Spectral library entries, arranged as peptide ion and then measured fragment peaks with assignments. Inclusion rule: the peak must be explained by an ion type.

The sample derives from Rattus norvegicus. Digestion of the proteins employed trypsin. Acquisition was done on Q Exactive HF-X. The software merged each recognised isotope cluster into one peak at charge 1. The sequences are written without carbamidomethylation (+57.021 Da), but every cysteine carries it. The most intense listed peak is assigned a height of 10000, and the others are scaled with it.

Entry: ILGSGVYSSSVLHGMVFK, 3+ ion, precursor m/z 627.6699
110.072,1144 Imm-H
120.081,1887 Imm-F
129.102,3577 y1-H2O
130.086,981 y1-NH3
136.076,3643 Imm-Y
143.118,607 internal-LG-CO
145.060,358 internal-GS
147.113,1893 y1
171.113,845 internal-LG
184.072,1825 internal-GSG-H2O
199.181,10000 a2
202.083,704 internal-GSG
223.107,337 internal-YS-CO
227.176,2484 b2
244.131,338 internal-SGV
251.101,406 internal-YS
284.196,391 b3
288.136,344 internal-GMV
294.182,1913 y2
301.152,1613 internal-GSGV
393.251,630 y3
524.285,553 y4
581.309,2893 y5
718.372,3213 y6
831.453,1587 y7
930.523,874 y8
1017.570,952 y9
1104.590,1148 y10
1191.621,3108 y11
1354.687,3799 y12
Confidence: high, 99%

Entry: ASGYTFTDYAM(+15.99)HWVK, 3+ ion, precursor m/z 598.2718
110.072,1218 Imm-H
120.081,3606 Imm-F
129.103,1838 y1-H2O
130.086,1164 y1-NH3
131.082,3882 a2
136.076,10000 Imm-Y
141.066,1281 b2-H2O
145.061,422 internal-SG
147.113,2335 y1
159.074,2374 b2
193.098,3237 internal-GY-CO
198.087,1544 b3-H2O
217.085,480 internal-TD
221.091,843 internal-GY
221.130,5151 internal-TF-CO
237.122,458 internal-YT-CO
246.181,886 y2
249.123,1896 internal-TF
265.117,595 internal-YT
304.129,883 internal-GYT-H2O
322.140,822 internal-GYT
356.139,540 internal-AM(+15.99)H
364.150,404 internal-FTD
432.262,1659 y3
569.329,1160 y4
657.298,351 y10++
787.405,2001 y6
950.471,2534 y7
1065.485,2257 y8
1166.548,2010 y9
1313.585,859 y10
Confidence: high, 99%

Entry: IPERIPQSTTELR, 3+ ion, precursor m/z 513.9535
101.072,3615 Imm-Q
175.119,8266 y1
183.150,3716 a2
211.145,3026 b2
288.205,4505 y2
383.203,1990 internal-PER
496.291,1772 b4
665.364,2149 y11++
706.371,2555 y6
713.892,10000 y12++
816.422,9944 y7-H2O
913.475,6357 y8-H2O
931.497,2052 y8
1312.694,2744 y11-NH3
Confidence: high, 99%

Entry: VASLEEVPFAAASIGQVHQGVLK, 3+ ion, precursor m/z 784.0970
101.072,1914 Imm-Q
102.056,1711 Imm-E
110.072,5244 Imm-H
120.081,10000 Imm-F
129.103,5649 y1-H2O
130.087,3237 y1-NH3
143.118,6348 a2
147.113,4814 y1
171.113,8169 b2
173.129,7041 internal-SL-CO
183.114,1448 internal-SL-H2O
201.124,5869 internal-SL
215.140,1385 internal-LE-CO
240.136,3813 b3-H2O
243.135,1921 internal-LE
258.147,4539 b3
259.093,2983 internal-EE
260.198,1967 y2
312.158,1659 internal-SLE-H2O
316.167,6890 internal-PFA
330.168,2539 internal-SLE
416.286,1169 y4
458.242,2308 internal-PFAAA
459.213,2942 internal-SLEE
471.246,1365 internal-LEEV
611.297,1537 b6-H2O
629.319,1318 b6
681.408,2783 y6
780.463,1315 y7
965.557,8247 y9
1078.657,1764 y10
1165.676,3174 y11
1236.716,2247 y12
1307.739,1859 y13
1378.778,1316 y14
1622.915,4951 y16
Confidence: high, 99%

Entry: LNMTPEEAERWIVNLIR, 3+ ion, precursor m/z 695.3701
102.055,302 Imm-E
104.053,413 Imm-M
175.119,1887 y1
199.109,313 internal-TP
200.140,638 a2
205.101,309 internal-MT-CO
211.107,1046 b2-NH3
227.102,353 internal-PE
228.134,4014 b2
233.096,340 internal-MT
246.090,356 internal-NM
342.150,308 b3-NH3
359.175,363 b3
443.200,426 b4-NH3
498.306,179 y4-NH3
515.331,239 y4
614.399,315 y5
699.904,616 y11++
727.487,240 y6
764.421,234 y12++
764.917,325 y12++ isotope
1069.671,619 y8
1269.745,861 y10
1607.862,580 y13-NH3
1624.881,10000 y13
1725.935,1896 y14
1856.970,4060 y15
1971.015,1968 y16
Confidence: high, 99%

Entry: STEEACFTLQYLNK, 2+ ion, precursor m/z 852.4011
101.072,687 Imm-Q
102.056,1527 Imm-E
129.103,10000 y1-H2O
130.086,639 y1-NH3
133.043,727 Imm-C(cam)
136.075,1810 Imm-Y
147.112,2172 y1
161.093,720 a2
171.077,2712 b2-H2O
189.088,1398 b2
244.131,548 y2-NH3
261.153,2021 y2
300.121,2515 b3-H2O
312.120,514 internal-EEA-H2O
318.134,427 b3
330.130,717 internal-EEA
374.240,1060 y3
409.155,499 internal-CFT
429.157,577 b4-H2O
447.174,790 b4
537.302,2365 y4
648.346,502 y5-NH3
665.359,731 y5
778.445,797 y6
879.493,1025 y7
1026.576,947 y8
1186.600,887 y9
1257.641,796 y10
Confidence: high, 99%